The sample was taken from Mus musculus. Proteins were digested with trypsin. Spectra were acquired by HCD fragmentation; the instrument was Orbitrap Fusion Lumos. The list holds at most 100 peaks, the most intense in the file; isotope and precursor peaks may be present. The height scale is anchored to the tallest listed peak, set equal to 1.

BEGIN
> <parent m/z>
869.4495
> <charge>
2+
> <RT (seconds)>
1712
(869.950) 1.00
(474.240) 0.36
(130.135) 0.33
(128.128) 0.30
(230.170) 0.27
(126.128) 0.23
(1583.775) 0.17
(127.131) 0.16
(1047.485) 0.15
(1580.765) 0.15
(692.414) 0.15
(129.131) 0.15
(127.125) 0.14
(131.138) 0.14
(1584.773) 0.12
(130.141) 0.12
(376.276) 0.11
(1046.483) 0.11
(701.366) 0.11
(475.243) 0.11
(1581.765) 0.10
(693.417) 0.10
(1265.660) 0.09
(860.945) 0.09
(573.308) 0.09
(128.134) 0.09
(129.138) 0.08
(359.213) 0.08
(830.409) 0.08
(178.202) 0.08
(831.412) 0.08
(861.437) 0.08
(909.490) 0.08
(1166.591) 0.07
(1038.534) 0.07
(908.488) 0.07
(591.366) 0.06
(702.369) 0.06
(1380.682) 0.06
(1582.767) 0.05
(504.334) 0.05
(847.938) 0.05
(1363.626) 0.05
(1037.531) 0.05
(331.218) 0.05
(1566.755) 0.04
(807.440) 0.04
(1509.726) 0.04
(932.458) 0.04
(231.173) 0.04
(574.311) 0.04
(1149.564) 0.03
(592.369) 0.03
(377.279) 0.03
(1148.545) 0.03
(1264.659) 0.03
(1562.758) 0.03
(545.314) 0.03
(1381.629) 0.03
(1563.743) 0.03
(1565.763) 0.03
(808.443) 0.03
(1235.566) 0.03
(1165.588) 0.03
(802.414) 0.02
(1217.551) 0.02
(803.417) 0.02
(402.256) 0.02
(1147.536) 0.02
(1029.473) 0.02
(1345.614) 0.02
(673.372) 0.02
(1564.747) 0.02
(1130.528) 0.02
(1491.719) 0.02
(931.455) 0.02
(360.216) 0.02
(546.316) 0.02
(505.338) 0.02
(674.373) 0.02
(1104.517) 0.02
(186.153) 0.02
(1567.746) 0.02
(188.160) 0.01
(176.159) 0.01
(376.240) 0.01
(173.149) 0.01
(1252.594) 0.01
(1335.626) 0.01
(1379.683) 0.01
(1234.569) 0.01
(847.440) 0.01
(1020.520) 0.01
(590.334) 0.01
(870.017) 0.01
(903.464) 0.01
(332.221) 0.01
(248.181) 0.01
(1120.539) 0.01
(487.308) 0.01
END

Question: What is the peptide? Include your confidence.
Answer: {"[+229.1629]-EDVQETDTSQK[+229.1629]": 0.99}

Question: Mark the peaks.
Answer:
- reporter, 126.128
- reporter, 127.125
- reporter, 127.131
- reporter, 128.128
- reporter, 128.134
- reporter, 129.131
- reporter, 129.138
- reporter, 130.135
- reporter, 130.141
- reporter, 131.138
- cleaved tag, 230.170
- cleaved tag isotope, 231.173
- a1+, 331.218
- a1+ isotope, 332.221
- b1+, 359.213
- b1+ isotope, 360.216
- y1+, 376.276
- y1+ isotope, 377.279
- b2+, 474.240
- b2+ isotope, 475.243
- y2-NH3+, 487.308
- y2+, 504.334
- y2+ isotope, 505.338
- a3+, 545.314
- a3+ isotope, 546.316
- b3+, 573.308
- b3+ isotope, 574.311
- y3+, 591.366
- y3+ isotope, 592.369
- a4+, 673.372
- a4+ isotope, 674.373
- y4+, 692.414
- y4+ isotope, 693.417
- b4+, 701.366
- b4+ isotope, 702.369
- a5+, 802.414
- a5+ isotope, 803.417
- y5+, 807.440
- y5+ isotope, 808.443
- b5+, 830.409
- b5+ isotope, 831.412
- a6+, 903.464
- y6+, 908.488
- y6+ isotope, 909.490
- b6+, 931.455
- y7+, 1037.531
- b7+, 1046.483
- b8+, 1147.536
- y8+, 1165.588
- b9+, 1234.569
- y9+, 1264.659
- y10+, 1379.683

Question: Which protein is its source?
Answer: Alpha-1-antitrypsin 1-1 (Serpina1a, P07758), residues 25 to 35 (other genes whose proteins hold it: 4).

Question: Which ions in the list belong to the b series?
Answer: b1, b2, b3, b4, b5, b6, b7, b8 and b9.

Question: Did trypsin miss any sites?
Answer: None.

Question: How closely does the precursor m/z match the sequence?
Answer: Since the calculated m/z is 869.4490, the error works out to +0.6 ppm.